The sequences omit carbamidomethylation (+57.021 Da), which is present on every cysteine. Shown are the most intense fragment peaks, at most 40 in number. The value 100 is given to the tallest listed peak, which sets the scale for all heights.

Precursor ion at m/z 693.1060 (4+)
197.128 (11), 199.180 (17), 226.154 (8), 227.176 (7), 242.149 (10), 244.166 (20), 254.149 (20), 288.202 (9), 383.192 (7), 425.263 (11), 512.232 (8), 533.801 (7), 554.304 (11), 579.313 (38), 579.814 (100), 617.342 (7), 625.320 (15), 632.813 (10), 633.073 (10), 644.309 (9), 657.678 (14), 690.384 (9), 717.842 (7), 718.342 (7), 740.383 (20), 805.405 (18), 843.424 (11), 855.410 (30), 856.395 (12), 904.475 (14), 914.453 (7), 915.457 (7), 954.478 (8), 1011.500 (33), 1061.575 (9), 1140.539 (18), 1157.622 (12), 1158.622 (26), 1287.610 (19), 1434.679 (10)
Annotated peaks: 288.202 y2, 425.263 y3, 554.304 y4, 740.383 y5, 855.410 y6, 954.478 y7, 1011.500 y8, 1140.539 y9, 1287.610 y10, 644.309 y10(2+), 1434.679 y11, 717.842 y11(2+), 843.424 y21(3+), 242.149 b3, 254.149 int(PGV), 383.192 int(PGVE), 512.232 int(PGVEE), 625.320 int(PGVEEI), 718.342 y11(2+) 13C
Potential peptides:
1) IGAPGVEEIKNNLFFEGVDWEHIR (90%)
PTMs: none
Elemental formula: C127H189N33O37
Calculated mass: 2768.3922 Da
Matched intensity: 42%
Backbone bonds with an ion: 11 of 23
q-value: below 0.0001
From protein: Serine/threonine-protein kinase 38 (Stk38, Q91VJ4)
Location: 368-391
Precursor neutral mass: 2768.395 Da
Probably mixed in: IIPGVVDGEFLPK [z=2] - 227.176 b2, 244.166 y2, 690.384 y6, 805.405 y7, 904.475 y8, 1157.622 y11

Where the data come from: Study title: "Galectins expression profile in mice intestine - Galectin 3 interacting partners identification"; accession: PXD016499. The specimen is from Mus musculus. Sample conditions: strain: C57BL/6; material: jejunum enterocytes. Protein cleavage by trypsin. MS/MS fragmentation: HCD.